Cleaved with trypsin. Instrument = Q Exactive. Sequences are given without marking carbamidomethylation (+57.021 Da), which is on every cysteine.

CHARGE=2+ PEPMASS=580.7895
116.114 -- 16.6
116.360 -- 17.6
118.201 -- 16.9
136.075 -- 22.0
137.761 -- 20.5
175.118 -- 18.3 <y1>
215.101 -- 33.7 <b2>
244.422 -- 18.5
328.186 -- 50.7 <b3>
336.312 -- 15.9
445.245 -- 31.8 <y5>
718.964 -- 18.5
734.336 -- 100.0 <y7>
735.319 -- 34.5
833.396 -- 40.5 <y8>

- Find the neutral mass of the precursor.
  The m/z less the proton mass (1.00728), all multiplied by 2, is 1159.564 Da.

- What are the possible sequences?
  - VDLVCEGGGVR, probability 0.99

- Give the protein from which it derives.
  Transmembrane protein (CAB90_02270, A0A2I7W8B7), residues 9 to 19 (other genes whose proteins hold it: 2).

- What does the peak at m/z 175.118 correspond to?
  m/z 175.118 is assigned as y1, that is, the last residue (R), charge 1+.